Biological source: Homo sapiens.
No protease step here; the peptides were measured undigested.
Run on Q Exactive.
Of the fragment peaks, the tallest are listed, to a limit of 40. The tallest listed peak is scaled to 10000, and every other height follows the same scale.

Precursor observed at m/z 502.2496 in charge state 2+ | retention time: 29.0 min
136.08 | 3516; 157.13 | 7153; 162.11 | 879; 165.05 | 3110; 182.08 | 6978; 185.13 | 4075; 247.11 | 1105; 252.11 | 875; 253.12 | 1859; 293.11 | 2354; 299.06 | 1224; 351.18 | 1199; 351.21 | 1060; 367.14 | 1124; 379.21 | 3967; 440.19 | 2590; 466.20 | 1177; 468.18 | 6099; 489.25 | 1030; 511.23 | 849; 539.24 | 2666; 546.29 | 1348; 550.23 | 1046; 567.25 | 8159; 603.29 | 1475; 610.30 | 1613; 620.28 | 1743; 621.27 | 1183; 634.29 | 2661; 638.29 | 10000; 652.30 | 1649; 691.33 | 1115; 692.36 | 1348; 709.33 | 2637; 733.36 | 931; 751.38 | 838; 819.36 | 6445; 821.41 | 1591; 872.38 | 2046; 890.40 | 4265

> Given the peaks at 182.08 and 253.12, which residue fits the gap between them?
Observed difference: 71.04. Matching residue: alanine (A). Residue mass: 71.04.

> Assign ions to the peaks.
157.13 is a_2, 182.08 is y_1, 819.36 is y_7, 468.18 is internal TDNH, 890.40 is y_8, 185.13 is b_2, 136.08 is immonium Y, 634.29 is b_6-H2O, 872.38 is y_8-H2O, 253.12 is y_2, 652.30 is b_6, 603.29 is y_5, 351.18 is internal NHV, 466.20 is internal DNHV, 367.14 is internal DNH, 489.25 is y_4, 733.36 is b_7-H2O, 252.11 is internal NH, 751.38 is b_7

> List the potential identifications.
LATDNHVAY
Assignment confidence: almost certain

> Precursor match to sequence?
The expected m/z is 502.2458, making the error +7.6 ppm.